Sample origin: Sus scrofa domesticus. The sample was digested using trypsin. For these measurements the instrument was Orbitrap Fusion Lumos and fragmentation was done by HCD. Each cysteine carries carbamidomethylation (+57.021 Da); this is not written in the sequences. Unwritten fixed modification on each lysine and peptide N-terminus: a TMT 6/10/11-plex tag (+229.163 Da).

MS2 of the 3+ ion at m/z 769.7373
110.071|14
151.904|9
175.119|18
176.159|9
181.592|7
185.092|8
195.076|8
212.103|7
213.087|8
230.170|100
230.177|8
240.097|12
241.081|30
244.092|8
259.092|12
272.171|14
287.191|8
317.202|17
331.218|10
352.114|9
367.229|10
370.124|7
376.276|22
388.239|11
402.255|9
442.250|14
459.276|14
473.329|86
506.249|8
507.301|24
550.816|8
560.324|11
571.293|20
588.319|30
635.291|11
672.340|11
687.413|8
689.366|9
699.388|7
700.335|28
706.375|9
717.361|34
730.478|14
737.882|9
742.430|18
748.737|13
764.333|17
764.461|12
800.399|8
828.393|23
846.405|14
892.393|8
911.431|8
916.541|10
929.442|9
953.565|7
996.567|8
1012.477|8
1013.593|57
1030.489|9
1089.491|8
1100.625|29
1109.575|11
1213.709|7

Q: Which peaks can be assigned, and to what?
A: y1 +R (175.119), y2 +P (272.171), y4 +TK (730.478), y6 +GE (916.541), y7 +P (1013.593), y7^2+ (507.301), y8 +S (1100.625), y8^2+ (550.816), y9 +L (1213.709), b2 +M(+15.99)E (506.249), b3 +E (635.291), b4 +E (764.333), b5 +Q (892.393), y7-NH3 (996.567), b2-CH4SO (442.250), b3-CH4SO (571.293), b4-CH4SO (700.335), b5-CH4SO (828.393), b6-CH4SO (929.442), b7-CH4SO (1030.489), internal PGETK (742.430), tag ion (230.170)

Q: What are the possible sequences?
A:
* M(+15.99)EEEQTTLSPGETKPR: 99%

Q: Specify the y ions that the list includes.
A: y1, y2, y4, y6, y7, y8 and y9.

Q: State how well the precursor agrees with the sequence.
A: The theoretical value, m/z 769.7349, yields a relative error of +3.1 ppm.

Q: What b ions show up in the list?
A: b2, b3, b4 and b5.

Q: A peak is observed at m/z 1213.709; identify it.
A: The ion observed at m/z 1213.709 is y9. It represents the last 9 residues (LSPGETKPR), charge 1+.